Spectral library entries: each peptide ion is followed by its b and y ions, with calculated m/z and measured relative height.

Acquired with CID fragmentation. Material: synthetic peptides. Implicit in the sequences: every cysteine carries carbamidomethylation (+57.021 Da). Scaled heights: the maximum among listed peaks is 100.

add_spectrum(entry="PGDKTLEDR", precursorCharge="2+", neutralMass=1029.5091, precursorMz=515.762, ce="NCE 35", mz_array=np.array([155.0815,175.1190,270.1085,290.1459,317.1638,371.1925,381.2112,398.2034,419.1885,428.7060,438.7247,467.2354,499.2511,532.2725,612.3351,633.3203,741.3777,761.4152,856.4047,876.4421,933.4636]), intensity_array=np.array([1.1,23.4,45.8,55.3,1.1,2.1,14.9,42.6,24.5,4.3,30.9,80.9,12.8,35.1,7.4,100.0,67.0,57.5,50.0,14.9,14.9]), annotation=["b2","y1","b3","y2","y5++","b7++","y6++","b4","y3","b8++","y7++","y8++","b5","y4","b6","y5","b7","y6","b8","y7","y8"])

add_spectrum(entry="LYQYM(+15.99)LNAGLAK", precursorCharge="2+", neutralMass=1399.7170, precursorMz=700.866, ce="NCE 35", mz_array=np.array([218.1499,277.1547,331.2340,388.2554,405.2133,417.2311,459.2926,498.7628,562.7921,568.2766,573.3355,644.3237,686.4196,715.3120,828.3961,833.4550,942.4390,996.5182,1013.4761,1070.4976,1124.5769,1183.5817,1254.6188]), intensity_array=np.array([6.0,10.0,4.0,14.0,19.0,3.0,16.0,2.0,60.0,8.0,35.0,28.0,37.0,9.0,13.0,39.0,6.0,100.0,7.0,3.0,34.0,13.0,9.0]), annotation=["y2","b2","y3","y4","b3","y8++","y5","y9++","y10++","b4","y6","y11++","y7","b5","b6","y8","b7","y9","b8","b9","y10","b10","b11"])

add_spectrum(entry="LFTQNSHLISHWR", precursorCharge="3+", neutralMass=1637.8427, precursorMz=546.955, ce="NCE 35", mz_array=np.array([261.1598,361.1983,406.2323,474.7617,498.2572,518.2778,527.7877,575.2993,585.2892,639.8331,689.8524,691.3409,698.3733,763.3866,811.4573]), intensity_array=np.array([5.0,1.0,4.0,2.0,5.0,4.0,3.0,6.0,5.0,6.0,100.0,5.0,4.0,13.0,1.0]), annotation=["b2","y2","y6++","y7++","y3","y8++","b9++","y9++","y4","b11++","y11++","b6","y5","y12++","y6"])

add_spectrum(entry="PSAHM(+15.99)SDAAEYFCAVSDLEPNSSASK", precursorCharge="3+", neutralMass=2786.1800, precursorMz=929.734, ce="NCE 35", mz_array=np.array([392.2140,479.2460,540.2235,588.7349,627.2555,662.2692,690.3417,732.8354,742.2825,777.8030,806.3696,813.3196,819.3843,827.3372,870.8533,884.3567,887.9012,984.9088,987.9411,1013.3993,1023.4597,1047.4952,1049.4301,1080.9731,1097.9564,1134.5273,1154.9779,1176.4626,1198.4939,1233.5957,1242.0099,1277.5284,1302.0548,1304.6328,1321.0446,1323.5310,1345.5709,1464.6635,1483.5616,1554.5988]), intensity_array=np.array([3.0,2.0,2.0,4.0,3.0,3.0,69.0,3.0,7.0,16.0,4.0,10.0,26.0,30.0,17.0,8.0,4.0,33.0,2.0,6.0,1.0,17.0,100.0,1.0,4.0,40.0,4.0,4.0,7.0,10.0,2.0,6.0,1.0,7.0,3.0,4.0,2.0,3.0,1.0,2.0]), annotation=["y4","y5","b5","b11++","b6","b12++","y7","y14++","b7","b14++","y15++","b8","y8","b15++","b16++","b9","y16++","b18++","y18++","b10","y19++","y10","b19++","y20++","b20++","y11","b21++","b11","b22++","y12","b23++","b24++","y24++","y13","b25++","b12","y25++","y14","b13","b14"])

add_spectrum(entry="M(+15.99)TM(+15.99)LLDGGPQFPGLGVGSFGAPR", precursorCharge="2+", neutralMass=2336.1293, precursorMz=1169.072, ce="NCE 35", mz_array=np.array([396.1258,400.2303,509.2098,547.2987,622.2939,634.3307,691.3522,737.3208,790.4206,847.4421,851.3638,960.5261,1017.5476,1045.0304,1076.4751,1095.5542,1114.6003,1223.5435,1261.6688,1486.7802,1490.7018,1543.8016,1547.7233,1600.8230,1646.7916,1715.8500,1790.8452,1828.9341,1937.9136]), intensity_array=np.array([1.0,4.0,2.0,4.0,3.0,4.0,21.0,7.0,4.0,24.0,4.0,3.0,3.0,2.0,7.0,2.0,100.0,28.0,14.0,15.0,7.0,5.0,2.0,14.0,6.0,10.0,1.0,2.0,2.0]), annotation=["b3","y4","b4","y5","b5","y6","y7","b6","y8","y9","b8","y10","y11","y21++","b10","y22++","y12","b11","y13","y15","b14","y16","b15","y17","b16","y18","b18","y19","b19"])

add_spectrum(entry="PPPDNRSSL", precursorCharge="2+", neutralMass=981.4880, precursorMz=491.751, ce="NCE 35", mz_array=np.array([195.1128,394.6985,407.1925,426.2039,443.2249,576.3100,691.3369,788.3897,885.4424]), intensity_array=np.array([3.0,21.0,8.0,2.0,100.0,10.0,2.0,23.0,5.0]), annotation=["b2","y7++","b4","b8++","y8++","y5","y6","y7","y8"])

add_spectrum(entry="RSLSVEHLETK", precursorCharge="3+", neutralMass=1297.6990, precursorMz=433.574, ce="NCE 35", mz_array=np.array([147.1128,248.1605,314.1767,357.2245,377.2031,378.6980,405.2169,444.2565,461.7589,490.2871,526.2802,528.2902,543.3250,576.8040,627.3461,672.3675,756.3887,809.4265]), intensity_array=np.array([2.0,24.0,9.0,2.0,2.0,2.0,34.0,7.0,11.0,11.0,100.0,3.0,11.0,7.0,10.0,16.0,4.0,3.0]), annotation=["y1","y2","y5++","b3","y3","y6++","b7++","b4","b8++","y4","b9++","y9++","b5","b10++","y5","b6","y6","b7"])

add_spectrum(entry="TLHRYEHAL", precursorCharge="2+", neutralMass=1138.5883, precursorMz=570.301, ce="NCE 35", mz_array=np.array([203.1390,215.1390,235.1239,254.6532,340.1979,352.1979,394.7061,463.2356,469.2405,504.7541,508.2990,519.7776,632.3038,671.3624,788.4050,800.4050,925.4639,937.4639]), intensity_array=np.array([2.0,2.0,6.0,2.0,5.0,3.0,1.0,54.0,66.0,100.0,5.0,6.0,5.0,5.0,8.0,14.0,7.0,9.0]), annotation=["y2","b2","y4++","b4++","y3","b3","y6++","y7++","y4","b8++","b4","y8++","y5","b5","y6","b6","y7","b7"])

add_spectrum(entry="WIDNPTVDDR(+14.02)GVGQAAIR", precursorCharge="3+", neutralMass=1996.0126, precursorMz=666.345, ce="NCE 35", mz_array=np.array([300.1707,415.1976,471.2856,529.2405,586.3126,615.3573,635.8467,686.3706,691.8386,734.8970,791.9185,849.4319,905.9739,941.4363,1056.4633]), intensity_array=np.array([5.0,2.0,3.0,19.0,11.0,3.0,2.0,3.0,2.0,21.0,9.0,100.0,9.0,3.0,1.0]), annotation=["b2","b3","y9++","b4","y11++","y6","y12++","y13++","b12++","y14++","y15++","y16++","y17++","b8","b9"])